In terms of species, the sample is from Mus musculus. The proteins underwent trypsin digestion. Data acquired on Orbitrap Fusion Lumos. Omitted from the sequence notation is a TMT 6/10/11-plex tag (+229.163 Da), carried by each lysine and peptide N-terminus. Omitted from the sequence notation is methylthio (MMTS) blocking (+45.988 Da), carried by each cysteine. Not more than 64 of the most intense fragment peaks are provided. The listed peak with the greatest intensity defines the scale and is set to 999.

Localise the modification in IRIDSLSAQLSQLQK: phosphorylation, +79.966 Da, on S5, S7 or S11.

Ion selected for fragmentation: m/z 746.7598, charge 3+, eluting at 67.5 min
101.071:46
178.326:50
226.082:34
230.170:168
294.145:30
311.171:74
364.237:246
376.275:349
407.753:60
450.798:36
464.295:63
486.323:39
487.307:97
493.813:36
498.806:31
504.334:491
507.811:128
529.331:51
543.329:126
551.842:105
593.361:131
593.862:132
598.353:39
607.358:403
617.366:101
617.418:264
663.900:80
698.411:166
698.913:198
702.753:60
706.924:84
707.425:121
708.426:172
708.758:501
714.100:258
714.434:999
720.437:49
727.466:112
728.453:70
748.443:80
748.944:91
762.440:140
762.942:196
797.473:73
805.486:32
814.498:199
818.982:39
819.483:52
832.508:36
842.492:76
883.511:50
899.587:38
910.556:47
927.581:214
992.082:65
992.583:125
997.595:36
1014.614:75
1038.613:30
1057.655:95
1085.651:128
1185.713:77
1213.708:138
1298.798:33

Site = S11; peptide = IRIDSLSAQLS(+79.97)QLQK. Evidence: b7^2+ at 507.811, b8^2+ at 543.329 and b8 at 1085.651. Fits S11. Does not fit S7. The evidence from b7^2+ at 507.811, b8^2+ at 543.329 and b8 at 1085.651 fits S11 and not S5.

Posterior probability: 99%
Interpreted peaks:
* 101.071 = immonium Q
* 230.170 = cleaved tag
* 364.237 = b4^2+
* 376.275 = y1
* 407.753 = b5^2+
* 464.295 = b6^2+
* 486.323 = y2-H2O
* 487.307 = y2-NH3
* 498.806 = b7-H2O^2+
* 504.334 = y2
* 507.811 = b7^2+
* 543.329 = b8^2+
* 598.353 = b9-H2O^2+
* 607.358 = b9^2+
* 617.418 = y3
* 663.900 = b10^2+
* 698.411 = b11-H3PO4^2+
* 698.913 = b11-H3PO4^2+ iso1
* 714.100 = precursor-H3PO4^3+
* 727.466 = b4
* 728.453 = y4-NH3
* 762.440 = b12-H3PO4^2+
* 762.942 = b12-H3PO4^2+ iso1
* 797.473 = b5-NH3
* 814.498 = b5
* 818.982 = b13-H3PO4^2+
* 819.483 = b13-H3PO4^2+ iso1
* 899.587 = a6
* 910.556 = b6-NH3
* 927.581 = b6
* 997.595 = b7-NH3
* 1014.614 = b7
* 1057.655 = a8
* 1085.651 = b8
* 1185.713 = a9
* 1213.708 = b9